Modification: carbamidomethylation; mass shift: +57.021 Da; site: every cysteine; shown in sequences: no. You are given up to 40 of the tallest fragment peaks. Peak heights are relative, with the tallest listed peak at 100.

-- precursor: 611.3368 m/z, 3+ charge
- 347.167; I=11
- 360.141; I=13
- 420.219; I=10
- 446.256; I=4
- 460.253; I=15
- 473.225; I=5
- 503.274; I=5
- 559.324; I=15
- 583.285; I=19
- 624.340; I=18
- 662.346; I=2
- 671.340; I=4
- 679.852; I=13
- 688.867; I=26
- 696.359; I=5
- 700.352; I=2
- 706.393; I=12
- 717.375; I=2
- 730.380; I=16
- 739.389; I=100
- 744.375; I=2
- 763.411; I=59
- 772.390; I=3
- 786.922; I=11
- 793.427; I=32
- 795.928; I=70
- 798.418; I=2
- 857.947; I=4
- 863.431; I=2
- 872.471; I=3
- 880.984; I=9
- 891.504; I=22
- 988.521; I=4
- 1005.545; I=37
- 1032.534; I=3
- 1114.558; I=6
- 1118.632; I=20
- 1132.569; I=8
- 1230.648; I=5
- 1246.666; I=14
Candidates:
* AGIITEELNKGFVLGDR (99%)
Mods: none | Share of listed intensity explained: 81% | Bond coverage: 13 of 16 | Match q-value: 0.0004 | Neutral mass: 1830.989 Da | Stretches of unproven order: G2-I3, G15-R17
Annotation: {"y3": 347.17, "int TEE": 360.14, "y8++": 446.26, "y4": 460.25, "int ITEE": 473.23, "y9++": 503.27, "y5": 559.32, "y11++": 624.34, "y12-H2O++": 679.85, "y12++": 688.87, "b7-H2O": 696.36, "y6": 706.39, "y13-H2O++": 730.38, "y13++": 739.39, "y7": 763.41, "y14-H2O++": 786.92, "y14++": 795.93, "y16-NH3++": 872.47, "y16++": 880.98, "y8": 891.50, "y9-NH3": 988.52, "y9": 1005.55, "y10": 1118.63, "y11-NH3": 1230.65}

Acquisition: Sample origin: Arabidopsis thaliana. For digestion, trypsin was used. Run on Q Exactive.